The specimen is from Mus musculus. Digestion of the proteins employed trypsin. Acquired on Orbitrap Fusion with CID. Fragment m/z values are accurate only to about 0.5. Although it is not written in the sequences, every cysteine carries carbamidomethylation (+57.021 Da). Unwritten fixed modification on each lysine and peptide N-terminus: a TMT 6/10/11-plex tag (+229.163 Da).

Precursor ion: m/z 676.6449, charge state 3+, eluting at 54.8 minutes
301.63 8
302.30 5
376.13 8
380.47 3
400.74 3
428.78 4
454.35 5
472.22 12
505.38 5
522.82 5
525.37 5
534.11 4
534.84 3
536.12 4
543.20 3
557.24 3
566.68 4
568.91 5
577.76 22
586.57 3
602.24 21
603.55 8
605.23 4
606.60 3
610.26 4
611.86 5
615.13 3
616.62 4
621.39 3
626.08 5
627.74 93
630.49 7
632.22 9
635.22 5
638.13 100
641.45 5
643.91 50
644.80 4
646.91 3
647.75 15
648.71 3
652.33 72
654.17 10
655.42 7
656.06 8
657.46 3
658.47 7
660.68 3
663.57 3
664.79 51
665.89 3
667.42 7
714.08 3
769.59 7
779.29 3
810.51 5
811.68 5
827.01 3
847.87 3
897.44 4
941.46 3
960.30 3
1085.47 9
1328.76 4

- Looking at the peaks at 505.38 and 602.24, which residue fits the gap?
  The observed gap, 96.86, agrees with the residue mass of proline (P), 97.05.

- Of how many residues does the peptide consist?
  Peptide length = 14 residues.

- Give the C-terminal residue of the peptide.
  Lysine [K].

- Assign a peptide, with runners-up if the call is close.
  DYSSQSSTSSS[+79.9663]PEK (highly likely); else DYSSQSSTSS[+79.9663]SPEK (less likely)

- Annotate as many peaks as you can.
  376.13 [y(1)]; 472.22 [y(6) 2+]; 505.38 [y(2)]; 522.82 [y(7) 2+]; 543.20 [b(8) 2+]; 577.76 [b(9)-H2O 2+]; 602.24 [y(3)]; 643.91 [precursor-H3PO4 3+]; 654.17 [a(4)]; 664.79 [b(11)-H3PO4 2+ or y(10)-H2O 2+]; 810.51 [b(5)]; 897.44 [b(6)]; 1085.47 [b(8)]

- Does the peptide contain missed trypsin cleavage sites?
  Zero.

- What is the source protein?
  480-kDa ankyrinG (Ank3, W6PPR4), residues 2610 to 2623.

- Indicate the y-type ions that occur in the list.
  y1, y2, y3, y6 and y7.

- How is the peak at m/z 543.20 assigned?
  At m/z 543.20 the ion is b(8) 2+, which denotes the first 8 residues (DYSSQSST), charge 2+.